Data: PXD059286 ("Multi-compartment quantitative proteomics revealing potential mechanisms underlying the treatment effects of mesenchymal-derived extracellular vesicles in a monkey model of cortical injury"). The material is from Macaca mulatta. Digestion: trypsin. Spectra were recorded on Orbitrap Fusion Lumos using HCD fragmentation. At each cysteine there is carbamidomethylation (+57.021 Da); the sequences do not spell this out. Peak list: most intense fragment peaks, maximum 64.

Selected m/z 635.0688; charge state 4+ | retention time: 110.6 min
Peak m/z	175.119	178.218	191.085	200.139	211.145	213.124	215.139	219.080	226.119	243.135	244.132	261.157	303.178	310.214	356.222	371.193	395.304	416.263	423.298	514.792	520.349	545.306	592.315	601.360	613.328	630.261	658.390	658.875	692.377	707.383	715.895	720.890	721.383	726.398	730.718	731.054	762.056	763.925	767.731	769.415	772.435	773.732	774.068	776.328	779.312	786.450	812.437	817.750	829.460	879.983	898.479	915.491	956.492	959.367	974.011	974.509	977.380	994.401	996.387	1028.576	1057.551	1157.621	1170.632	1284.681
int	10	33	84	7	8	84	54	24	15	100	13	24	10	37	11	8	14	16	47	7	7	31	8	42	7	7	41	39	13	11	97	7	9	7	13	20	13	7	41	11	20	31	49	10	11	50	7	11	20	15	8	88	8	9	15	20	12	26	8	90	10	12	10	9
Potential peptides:
1) SMEDKGMTNINDGLLRGISMLNK (prob. 0.99)
Modified residues: none
Error: +0.5 ppm
Intensity explained: 39%
Ions assigned: 191.09 a2, 219.08 b2, 244.13 y2-NH3, 261.16 y2, 592.32 y5, 601.36 y11++, 630.26 b6-H2O, 658.88 y12++, 692.38 y19+++, 707.38 y13-NH3++, 715.90 y13++, 730.72 y20+++, 731.05 y20+++ isotope, 763.93 y14-NH3++, 772.44 y14++, 773.73 y21+++, 774.07 y21+++ isotope, 779.31 b7, 829.46 y15++, 879.98 y16++, 974.01 y18++, 974.51 y18++ isotope, 977.38 b9-NH3, 994.40 b9